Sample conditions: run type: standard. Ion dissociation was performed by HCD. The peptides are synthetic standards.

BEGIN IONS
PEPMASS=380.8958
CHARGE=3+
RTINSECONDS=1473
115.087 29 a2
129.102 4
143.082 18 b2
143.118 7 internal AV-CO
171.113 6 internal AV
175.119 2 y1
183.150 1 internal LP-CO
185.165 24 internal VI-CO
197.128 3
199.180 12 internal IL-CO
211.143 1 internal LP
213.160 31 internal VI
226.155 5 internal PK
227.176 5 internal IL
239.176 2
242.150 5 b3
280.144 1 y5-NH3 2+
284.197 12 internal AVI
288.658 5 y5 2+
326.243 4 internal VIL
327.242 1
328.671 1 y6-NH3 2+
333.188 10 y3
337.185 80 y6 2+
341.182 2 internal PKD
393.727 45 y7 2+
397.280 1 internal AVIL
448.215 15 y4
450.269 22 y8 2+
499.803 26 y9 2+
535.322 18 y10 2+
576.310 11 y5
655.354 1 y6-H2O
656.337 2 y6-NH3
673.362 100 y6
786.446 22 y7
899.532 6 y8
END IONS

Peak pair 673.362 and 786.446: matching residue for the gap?
That is a gap of 113.084, so it matches leucine or isoleucine (L/I) (residue mass 113.084).

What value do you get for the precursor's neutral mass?
That works out to 1139.666 Da: (m/z − 1.00728) × 3.

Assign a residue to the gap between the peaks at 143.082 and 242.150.
Taking the difference yields 99.068, in agreement with valine (V), residue mass 99.068.

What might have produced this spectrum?
1. AAVILPKDASR 99%

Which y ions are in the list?
y1, y3, y4, y5, y6, y7, y8, y9 and y10.